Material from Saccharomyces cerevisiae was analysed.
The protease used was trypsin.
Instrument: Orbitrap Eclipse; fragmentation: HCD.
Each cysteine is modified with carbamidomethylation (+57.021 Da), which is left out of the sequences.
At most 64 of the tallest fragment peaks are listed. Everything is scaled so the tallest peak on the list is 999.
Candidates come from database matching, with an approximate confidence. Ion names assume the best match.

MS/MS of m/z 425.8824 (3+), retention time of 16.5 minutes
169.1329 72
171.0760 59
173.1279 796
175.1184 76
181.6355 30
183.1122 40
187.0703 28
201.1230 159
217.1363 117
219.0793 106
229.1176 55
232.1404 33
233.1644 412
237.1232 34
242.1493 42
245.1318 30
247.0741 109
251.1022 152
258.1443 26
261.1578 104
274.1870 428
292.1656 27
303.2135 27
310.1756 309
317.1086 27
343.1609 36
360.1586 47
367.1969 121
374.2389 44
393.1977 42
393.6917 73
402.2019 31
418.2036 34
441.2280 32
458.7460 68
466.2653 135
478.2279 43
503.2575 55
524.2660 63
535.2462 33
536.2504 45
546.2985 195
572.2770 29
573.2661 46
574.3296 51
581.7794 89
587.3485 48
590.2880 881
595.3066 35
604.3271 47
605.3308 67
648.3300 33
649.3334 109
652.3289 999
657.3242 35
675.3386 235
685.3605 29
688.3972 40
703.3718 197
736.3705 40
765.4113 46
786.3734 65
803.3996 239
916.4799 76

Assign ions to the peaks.
201.1230 [a2]; 229.1176 [b2]; 303.2135 [y2]; 360.1586 [b3]; 393.1977 [y7-H2O²⁺]; 393.6917 [y7-NH3²⁺]; 402.2019 [y7²⁺]; 458.7460 [y8²⁺]; 524.2660 [y9²⁺]; 546.2985 [y5]; 573.2661 [y10-NH3²⁺]; 581.7794 [y10²⁺]; 657.3242 [y6-H2O]; 675.3386 [y6]; 786.3734 [y7-NH3]; 803.3996 [y7]; 916.4799 [y8]

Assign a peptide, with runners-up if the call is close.
IDMLQEGGERK [secure]
Further peaks fit a co-eluting peptide: SLGEVGYK (2+, m/z 426.73): 258.1443 [b3]; 310.1756 [y2]; 367.1969 [y3]; 466.2653 [y4]; 595.3066 [y5]; 652.3289 [y6]; 765.4113 [y7]